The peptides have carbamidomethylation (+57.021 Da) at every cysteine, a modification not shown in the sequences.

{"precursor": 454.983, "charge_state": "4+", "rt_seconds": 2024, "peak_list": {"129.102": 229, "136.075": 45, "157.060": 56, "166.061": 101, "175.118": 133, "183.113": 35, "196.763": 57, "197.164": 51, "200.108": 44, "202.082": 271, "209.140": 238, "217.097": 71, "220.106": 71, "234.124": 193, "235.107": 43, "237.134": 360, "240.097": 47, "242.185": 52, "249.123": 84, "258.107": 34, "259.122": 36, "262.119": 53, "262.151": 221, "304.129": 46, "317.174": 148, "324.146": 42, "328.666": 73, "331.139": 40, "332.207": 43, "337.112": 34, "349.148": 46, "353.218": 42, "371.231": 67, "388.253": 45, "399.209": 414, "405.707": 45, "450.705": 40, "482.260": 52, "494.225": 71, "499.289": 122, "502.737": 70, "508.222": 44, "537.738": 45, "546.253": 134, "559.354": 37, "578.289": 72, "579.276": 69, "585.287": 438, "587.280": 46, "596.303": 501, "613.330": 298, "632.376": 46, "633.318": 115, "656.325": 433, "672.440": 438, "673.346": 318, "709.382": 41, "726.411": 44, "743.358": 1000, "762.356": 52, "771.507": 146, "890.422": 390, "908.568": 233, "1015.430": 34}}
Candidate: KIEQNLSNFSAWHSR [0.99]
Calculated mass: 1815.9016 Da
Cleavages seen: 13 of 14
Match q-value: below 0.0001
From protein: Geranylgeranyl transferase type-2 subunit alpha (SMACR_02326, A0A8S8ZYE0)
Organism: Sordaria macrospora
Residues whose order the peaks leave open: K1-I2
Annotated peaks: 743.358 [y6], 596.303 [b5-NH3], 585.287 [y4], 656.325 [y5], 399.209 [y3], 890.422 [y7], 613.330 [b5], 202.082 [internal-SN], 262.151 [y2], 234.124 [internal-NF-CO], 546.253 [y9 2+], 175.118 [y1], 499.289 [b4], 328.666 [y5 2+], 494.225 [y8-NH3 2+], 217.097 [internal-FS-H2O], 502.737 [y8 2+], 371.231 [b3], 262.119 [internal-NF], 482.260 [b4-NH3], 242.185 [b2], 240.097 [internal-EQ-H2O], 349.148 [internal-SNF], 537.738 [y9-NH3 2+], 200.108 [y3 2+], 726.411 [b6], 235.107 [internal-FS], 353.218 [b3-H2O], 324.146 [internal-WH], 709.382 [b6-NH3], 331.139 [internal-SNF-H2O], 258.107 [internal-EQ]

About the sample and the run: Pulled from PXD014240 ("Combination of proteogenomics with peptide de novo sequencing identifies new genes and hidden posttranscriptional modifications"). Origin (species): Sordaria macrospora. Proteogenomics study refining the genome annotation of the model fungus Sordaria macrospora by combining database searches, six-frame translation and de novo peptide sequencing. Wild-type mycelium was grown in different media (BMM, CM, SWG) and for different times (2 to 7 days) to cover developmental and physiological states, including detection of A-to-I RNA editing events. Conditions of this sample: strain: R19027 (wild type); genotype: wild type; genome: PRJNA391581; material: mycelium; time: 7 days; medium: BMM liquid medium; method: trypsin digestion, pH 8. Protease for the digest: trypsin.